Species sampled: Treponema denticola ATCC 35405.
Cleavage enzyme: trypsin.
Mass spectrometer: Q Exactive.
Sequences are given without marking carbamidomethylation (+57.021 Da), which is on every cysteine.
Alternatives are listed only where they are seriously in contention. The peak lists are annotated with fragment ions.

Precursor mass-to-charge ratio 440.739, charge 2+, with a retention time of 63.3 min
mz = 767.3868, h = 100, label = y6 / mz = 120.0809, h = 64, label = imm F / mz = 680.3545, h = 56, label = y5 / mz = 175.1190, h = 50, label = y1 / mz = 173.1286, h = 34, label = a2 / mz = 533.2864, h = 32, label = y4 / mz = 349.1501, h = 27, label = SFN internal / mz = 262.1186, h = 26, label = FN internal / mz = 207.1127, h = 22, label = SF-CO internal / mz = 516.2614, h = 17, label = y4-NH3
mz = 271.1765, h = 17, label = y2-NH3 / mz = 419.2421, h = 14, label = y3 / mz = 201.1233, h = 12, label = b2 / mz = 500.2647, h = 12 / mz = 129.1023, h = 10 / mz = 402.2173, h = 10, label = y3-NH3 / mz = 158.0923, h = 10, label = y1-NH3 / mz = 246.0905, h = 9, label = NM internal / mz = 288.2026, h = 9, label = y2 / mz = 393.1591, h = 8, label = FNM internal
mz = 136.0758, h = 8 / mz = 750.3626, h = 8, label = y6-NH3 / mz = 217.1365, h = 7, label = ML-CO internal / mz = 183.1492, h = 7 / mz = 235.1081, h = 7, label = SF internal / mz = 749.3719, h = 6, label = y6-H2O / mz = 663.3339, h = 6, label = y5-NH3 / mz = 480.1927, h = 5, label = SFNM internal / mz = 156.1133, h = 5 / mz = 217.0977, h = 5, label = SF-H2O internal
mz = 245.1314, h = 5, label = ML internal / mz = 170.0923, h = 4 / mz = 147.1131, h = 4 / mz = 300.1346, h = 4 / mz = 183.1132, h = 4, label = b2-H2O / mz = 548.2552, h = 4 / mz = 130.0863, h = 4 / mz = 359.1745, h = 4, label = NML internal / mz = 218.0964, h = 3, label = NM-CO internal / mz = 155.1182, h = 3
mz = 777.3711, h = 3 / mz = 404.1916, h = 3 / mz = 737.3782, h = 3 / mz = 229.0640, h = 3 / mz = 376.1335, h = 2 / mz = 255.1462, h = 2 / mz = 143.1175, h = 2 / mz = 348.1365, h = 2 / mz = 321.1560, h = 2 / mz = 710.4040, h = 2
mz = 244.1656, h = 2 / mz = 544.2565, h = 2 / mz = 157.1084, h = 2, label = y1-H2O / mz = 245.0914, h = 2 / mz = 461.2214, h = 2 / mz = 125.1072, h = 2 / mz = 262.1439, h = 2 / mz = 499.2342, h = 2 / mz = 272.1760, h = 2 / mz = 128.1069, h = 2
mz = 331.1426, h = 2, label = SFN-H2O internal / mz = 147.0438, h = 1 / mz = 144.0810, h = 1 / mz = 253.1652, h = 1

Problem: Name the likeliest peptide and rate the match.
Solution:
  ISFNMLR (confidence 99%)

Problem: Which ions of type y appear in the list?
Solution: y1, y2, y3, y4, y5 and y6.

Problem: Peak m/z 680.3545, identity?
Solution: That peak, m/z 680.3545, is y5: the last 5 residues (FNMLR), charge 1+.

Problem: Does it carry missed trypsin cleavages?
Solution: None present.

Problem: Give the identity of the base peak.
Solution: Peak at m/z 767.3868, assigned y6: the last 6 residues (SFNMLR), charge 1+.